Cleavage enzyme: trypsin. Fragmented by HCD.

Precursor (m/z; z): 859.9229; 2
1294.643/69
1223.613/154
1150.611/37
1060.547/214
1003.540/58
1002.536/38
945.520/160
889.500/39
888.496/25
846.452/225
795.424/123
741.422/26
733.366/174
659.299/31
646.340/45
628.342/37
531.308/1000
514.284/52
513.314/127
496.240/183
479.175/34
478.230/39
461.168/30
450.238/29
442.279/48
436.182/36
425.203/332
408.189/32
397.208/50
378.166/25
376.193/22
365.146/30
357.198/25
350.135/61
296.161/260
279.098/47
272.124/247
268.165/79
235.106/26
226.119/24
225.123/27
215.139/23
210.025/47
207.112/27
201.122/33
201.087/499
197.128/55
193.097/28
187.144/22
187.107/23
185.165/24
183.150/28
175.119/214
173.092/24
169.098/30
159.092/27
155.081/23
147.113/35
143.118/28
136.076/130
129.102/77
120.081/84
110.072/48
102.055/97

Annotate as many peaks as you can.
175.12 y1+ +R, 531.31 y4+ +PMK, 646.34 y5+ +D, 733.37 y6+ +S, 846.45 y7+ +L, 945.52 y8+ +V, 1060.55 y9+ +D, 1223.61 y10+ +Y, 1294.64 y11+ +A, 225.12 b2+ +[-17.0265]-QI, 296.16 b3+ +A, 425.20 b4+ +E, 496.24 b5+ +A, 659.30 b6+ +Y, 514.28 y4-NH3+, 207.11 b2-H2O+, 478.23 b5-H2O+, 197.13 a2+, 268.17 a3+, 397.21 a4+, 173.09 internal AE-CO, 201.09 internal AE, 201.12 internal LS, 235.11 internal AY, 272.12 internal AEA, 279.10 internal YD, 350.14 internal AYD, 357.20 internal PMK, 378.17 internal YDV, 479.18 internal EAYD, 102.06 Imm-E, 136.08 Imm-Y

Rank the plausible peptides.
[-17.0265]-QIAEAYDVLSDPMKR
Probability: 99%
Alternatives: none found

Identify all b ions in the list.
b2, b3, b4, b5 and b6.

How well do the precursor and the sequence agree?
Calculation gives m/z 859.9245, hence an error of -1.9 ppm.